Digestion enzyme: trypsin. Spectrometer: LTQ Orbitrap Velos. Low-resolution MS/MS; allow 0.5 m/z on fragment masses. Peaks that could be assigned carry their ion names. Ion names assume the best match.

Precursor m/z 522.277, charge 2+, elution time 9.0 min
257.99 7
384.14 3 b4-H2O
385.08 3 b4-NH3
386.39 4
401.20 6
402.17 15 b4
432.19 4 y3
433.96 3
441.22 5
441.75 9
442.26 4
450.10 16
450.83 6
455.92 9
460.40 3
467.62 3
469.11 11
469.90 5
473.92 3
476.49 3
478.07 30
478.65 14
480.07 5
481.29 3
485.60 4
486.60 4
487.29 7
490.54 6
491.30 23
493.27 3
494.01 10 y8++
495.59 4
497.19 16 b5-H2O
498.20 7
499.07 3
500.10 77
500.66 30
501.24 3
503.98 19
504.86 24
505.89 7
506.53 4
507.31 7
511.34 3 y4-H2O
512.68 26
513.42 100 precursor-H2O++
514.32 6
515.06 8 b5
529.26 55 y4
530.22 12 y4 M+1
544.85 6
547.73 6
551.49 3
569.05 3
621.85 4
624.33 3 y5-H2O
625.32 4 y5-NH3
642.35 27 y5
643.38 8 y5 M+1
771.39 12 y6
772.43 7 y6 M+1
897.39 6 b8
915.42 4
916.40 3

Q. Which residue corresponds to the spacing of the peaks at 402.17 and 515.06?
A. The gap equals 112.89 and corresponds to leucine or isoleucine (L/I), which has a residue mass of 113.08.

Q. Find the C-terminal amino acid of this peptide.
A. Lysine, symbol K.

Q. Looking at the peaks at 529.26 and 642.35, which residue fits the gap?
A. The gap amounts to 113.09; the matching residue is leucine or isoleucine (L/I) at residue mass 113.08.

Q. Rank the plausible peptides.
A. GSQELPREK
Assignment confidence: 99%
Other candidates: none close

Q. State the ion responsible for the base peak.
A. You are looking at precursor-H2O++ at m/z 513.42, which corresponds to the whole peptide after loss of water.

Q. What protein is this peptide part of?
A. Immunoglobulin alpha-2 heavy chain (P0DOX2), residues 369 to 377; the same sequence is also encoded elsewhere (other genes: 2).